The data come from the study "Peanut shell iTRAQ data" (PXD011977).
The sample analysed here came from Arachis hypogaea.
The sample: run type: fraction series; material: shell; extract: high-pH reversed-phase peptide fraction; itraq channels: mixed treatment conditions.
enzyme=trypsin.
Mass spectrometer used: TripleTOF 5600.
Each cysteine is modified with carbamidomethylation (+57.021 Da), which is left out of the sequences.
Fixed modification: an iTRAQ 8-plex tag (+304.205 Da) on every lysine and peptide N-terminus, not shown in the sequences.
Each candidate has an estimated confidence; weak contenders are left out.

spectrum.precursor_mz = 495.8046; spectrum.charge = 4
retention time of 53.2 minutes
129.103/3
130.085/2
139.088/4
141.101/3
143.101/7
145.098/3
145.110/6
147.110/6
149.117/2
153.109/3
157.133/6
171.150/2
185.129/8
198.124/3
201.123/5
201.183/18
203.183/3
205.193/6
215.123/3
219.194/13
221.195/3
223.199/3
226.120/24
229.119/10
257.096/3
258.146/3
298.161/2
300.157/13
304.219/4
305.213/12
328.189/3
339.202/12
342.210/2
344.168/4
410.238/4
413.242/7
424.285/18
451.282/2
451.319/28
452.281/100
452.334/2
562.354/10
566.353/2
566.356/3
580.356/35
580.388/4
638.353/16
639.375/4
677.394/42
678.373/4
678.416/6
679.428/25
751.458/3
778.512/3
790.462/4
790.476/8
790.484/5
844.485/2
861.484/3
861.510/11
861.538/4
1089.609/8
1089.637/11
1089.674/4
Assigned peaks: b1 = 452.281, b3 = 677.394, y2 = 580.356, y1 = 451.319, y3 = 679.428, int. PQ = 226.120, a1 = 424.285, int. PQIALD = 638.353, int. ALD = 300.157, tag ion = 305.213, int. PQI = 339.202, b7 = 1089.637, b5 = 861.510, int. LD = 229.119, y2-H2O = 562.354, int. IA = 185.129, b4 = 790.476, int. IALD = 413.242, int. IA-CO = 157.133, int. LD-CO = 201.123, int. PQIA = 410.238, y4 = 778.512, int. PQ-CO = 198.124, int. DLV = 328.189, b5-NH3 = 844.485
Possible sequences:
- FPQIALDLVVEK, probability 0.99
Modified residues: only the fixed ones
Monoisotopic mass: 1979.1917 Da
Intensity explained: 71%
Cleavages seen: 9 of 11
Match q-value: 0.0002
Observed mass: 1979.189 Da
Residues the ladder does not order: P2-Q3, L6-D7